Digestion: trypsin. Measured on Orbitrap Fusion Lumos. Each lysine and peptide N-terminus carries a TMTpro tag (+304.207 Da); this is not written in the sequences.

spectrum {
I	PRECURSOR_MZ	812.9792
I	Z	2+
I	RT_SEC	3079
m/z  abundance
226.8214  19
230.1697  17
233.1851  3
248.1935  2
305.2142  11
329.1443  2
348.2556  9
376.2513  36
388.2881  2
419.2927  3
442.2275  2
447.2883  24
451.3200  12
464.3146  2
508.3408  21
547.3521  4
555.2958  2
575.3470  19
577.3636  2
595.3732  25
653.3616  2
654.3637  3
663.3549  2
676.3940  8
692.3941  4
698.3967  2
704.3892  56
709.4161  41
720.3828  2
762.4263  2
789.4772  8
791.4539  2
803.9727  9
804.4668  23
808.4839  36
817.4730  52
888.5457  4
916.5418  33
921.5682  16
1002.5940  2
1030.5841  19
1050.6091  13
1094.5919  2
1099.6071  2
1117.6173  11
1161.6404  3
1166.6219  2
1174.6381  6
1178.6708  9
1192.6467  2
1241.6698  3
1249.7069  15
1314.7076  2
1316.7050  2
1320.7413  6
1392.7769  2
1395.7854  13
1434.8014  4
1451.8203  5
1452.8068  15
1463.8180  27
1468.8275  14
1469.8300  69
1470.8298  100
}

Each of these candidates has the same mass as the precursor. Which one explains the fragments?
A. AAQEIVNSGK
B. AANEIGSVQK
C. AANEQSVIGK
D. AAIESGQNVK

Option A: AAQEIVNSGK. The counts of b and y ions that match are 18 for A, 6 for B, 8 for C and 6 for D.

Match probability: 99%
Peaks accounted for: 451.3200 (y1), 508.3408 (y2), 595.3732 (y3), 709.4161 (y4), 808.4839 (y5), 921.5682 (y6), 1050.6091 (y7), 1178.6708 (y8), 1249.7069 (y9), 376.2513 (b1), 447.2883 (b2), 575.3470 (b3), 704.3892 (b4), 817.4730 (b5), 916.5418 (b6), 1030.5841 (b7), 1117.6173 (b8), 1174.6381 (b9), 577.3636 (y3-H2O), 692.3941 (y4-NH3), 791.4539 (y5-NH3), 1161.6404 (y8-NH3), 1099.6071 (b8-H2O), 348.2556 (a1), 419.2927 (a2), 547.3521 (a3), 676.3940 (a4), 789.4772 (a5), 888.5457 (a6), 1002.5940 (a7), 803.9727 (parent-H2O²⁺), 804.4668 (parent-NH3²⁺), 329.1443 (internal-AQE), 442.2275 (internal-AQEI), 305.2142 (intact tag)